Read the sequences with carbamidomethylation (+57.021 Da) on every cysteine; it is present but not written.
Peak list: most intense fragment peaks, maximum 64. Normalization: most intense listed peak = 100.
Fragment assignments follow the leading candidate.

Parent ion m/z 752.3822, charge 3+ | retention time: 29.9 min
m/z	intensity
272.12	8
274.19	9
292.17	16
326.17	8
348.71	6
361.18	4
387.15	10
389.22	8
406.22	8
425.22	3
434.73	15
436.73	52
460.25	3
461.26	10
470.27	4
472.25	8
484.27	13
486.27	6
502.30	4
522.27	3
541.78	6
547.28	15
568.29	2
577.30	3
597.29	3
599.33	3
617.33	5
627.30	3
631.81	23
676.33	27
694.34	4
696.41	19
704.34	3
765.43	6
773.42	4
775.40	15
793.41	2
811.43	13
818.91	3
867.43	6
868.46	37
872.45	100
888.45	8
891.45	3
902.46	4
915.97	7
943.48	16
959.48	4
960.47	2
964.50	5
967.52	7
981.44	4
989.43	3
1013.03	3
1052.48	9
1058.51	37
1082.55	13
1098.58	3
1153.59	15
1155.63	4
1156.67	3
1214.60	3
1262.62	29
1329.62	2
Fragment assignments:
m/z 272.12: internal DGV
m/z 292.17: internal PPP
m/z 326.17: internal PLD
m/z 361.18: y3+
m/z 387.15: internal DGVD
m/z 389.22: internal PPPP
m/z 425.22: b4+
m/z 436.73: y8++
m/z 460.25: y4+
m/z 472.25: y9++
m/z 486.27: internal PPPPP
m/z 502.30: internal PPPPL
m/z 522.27: b5+
m/z 547.28: y5+
m/z 577.30: internal PPPLDG
m/z 597.29: internal PLDGVD
m/z 617.33: internal PPPPLD
m/z 627.30: internal PVESVD
m/z 676.33: y6+
m/z 775.40: y7+
m/z 818.91: y16++
m/z 867.43: y17++
m/z 872.45: y8+
m/z 915.97: y18++
m/z 943.48: y9+
m/z 964.50: y19++
m/z 1058.51: y10+
m/z 1214.60: y12+
m/z 1329.62: y13+
Possible sequences: {"MVPPPPPPLDGVDAPVESVDAR": 0.99}
Mods: none
Theoretical neutral mass: 2254.1304 Da
Explained intensity: 56%
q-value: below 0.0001
Organism: Myxococcus xanthus
Precursor neutral mass: 2254.125 Da
Probably co-isolated: LQPLANYWEDVR/2 at m/z 752.38, with y2+ 274.19, y5+ 704.34, y7+ 981.44, y8+ 1052.48, y10+ 1262.62

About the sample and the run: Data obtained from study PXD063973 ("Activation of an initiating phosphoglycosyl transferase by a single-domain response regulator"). Biological source: Myxococcus xanthus DK 1622. The protease used was trypsin. Fragmentation was carried out by HCD, with Orbitrap Exploris 480 as the instrument.